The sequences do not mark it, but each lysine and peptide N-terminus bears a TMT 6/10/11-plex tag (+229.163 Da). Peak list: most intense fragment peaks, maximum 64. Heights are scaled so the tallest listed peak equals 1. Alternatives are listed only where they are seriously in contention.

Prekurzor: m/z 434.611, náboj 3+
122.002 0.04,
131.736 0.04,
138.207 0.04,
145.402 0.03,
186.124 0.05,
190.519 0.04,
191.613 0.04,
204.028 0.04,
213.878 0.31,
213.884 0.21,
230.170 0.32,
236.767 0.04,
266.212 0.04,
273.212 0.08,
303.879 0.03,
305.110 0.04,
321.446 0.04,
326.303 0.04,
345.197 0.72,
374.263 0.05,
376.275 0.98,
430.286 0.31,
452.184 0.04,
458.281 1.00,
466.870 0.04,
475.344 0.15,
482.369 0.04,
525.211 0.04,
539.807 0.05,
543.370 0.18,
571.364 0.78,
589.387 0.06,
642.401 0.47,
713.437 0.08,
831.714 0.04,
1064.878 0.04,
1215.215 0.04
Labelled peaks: {"y1": 376.275, "y2": 475.344, "y3": 589.387, "b1": 345.197, "b2": 458.281, "b3": 571.364, "b4": 642.401, "b5": 713.437, "a2": 430.286, "a3": 543.370, "cleaved tag": 230.170}
Likeliest peptide: DLLAANVK (confidence 99%)
Monoisotopic mass: 1300.8120 Da
Matched intensity: 77%
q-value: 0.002

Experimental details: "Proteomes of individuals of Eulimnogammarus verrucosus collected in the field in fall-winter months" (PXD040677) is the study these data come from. Recorded for this sample: organism: Eulimnogammarus verrucosus; material: whole body; setting: lake littoral, field collected. Proteolysis: trypsin. The measurements were made on Q Exactive HF. Processing: isotope clusters collapsed and converted to charge 1; other peaks left as measured.